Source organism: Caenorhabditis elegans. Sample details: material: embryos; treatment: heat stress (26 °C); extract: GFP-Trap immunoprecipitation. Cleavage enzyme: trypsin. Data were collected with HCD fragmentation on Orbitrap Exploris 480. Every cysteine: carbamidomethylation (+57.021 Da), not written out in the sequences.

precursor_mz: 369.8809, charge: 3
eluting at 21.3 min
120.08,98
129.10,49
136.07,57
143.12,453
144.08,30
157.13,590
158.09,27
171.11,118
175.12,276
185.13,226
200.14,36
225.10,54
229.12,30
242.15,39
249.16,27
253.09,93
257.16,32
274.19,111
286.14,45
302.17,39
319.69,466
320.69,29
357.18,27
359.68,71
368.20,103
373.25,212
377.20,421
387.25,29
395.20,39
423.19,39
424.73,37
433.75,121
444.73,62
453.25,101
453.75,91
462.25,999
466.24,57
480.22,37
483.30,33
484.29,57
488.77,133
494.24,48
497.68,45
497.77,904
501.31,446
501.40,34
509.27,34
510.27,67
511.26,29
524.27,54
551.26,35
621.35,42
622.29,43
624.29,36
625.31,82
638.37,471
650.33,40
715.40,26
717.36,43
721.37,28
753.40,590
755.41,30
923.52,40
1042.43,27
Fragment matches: int(GI-CO) 143.12, a2 157.13, y1-NH3 158.09, int(GI) 171.11, y1 175.12, b2 185.13, int(DH-CO) 225.10, int(ID) 229.12, b3 242.15, int(DH) 253.09, y2-NH3 257.16, y2 274.19, int(GID) 286.14, y5(2+) 319.69, y3 373.25, y6(2+) 377.20, y7(2+) 433.75, y8-H2O(2+) 453.25, y8(2+) 462.25, int(DHQV) 480.22, y4-H2O 483.30, y4-NH3 484.29, y9-H2O(2+) 488.77, int(IDHQ) 494.24, y9(2+) 497.77, y4 501.31, y5-NH3 621.35, y5 638.37, b7-H2O 717.36, y6 753.40
Ranked matches: {"LAGIDHQVVR": 0.99}
Mods: none | Calculated monoisotopic mass: 1106.6196 Da | Share of listed intensity explained: 82% | Bond coverage: 9 of 9 | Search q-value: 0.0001 | Taxon: Caenorhabditis elegans | Stretches of unproven order: none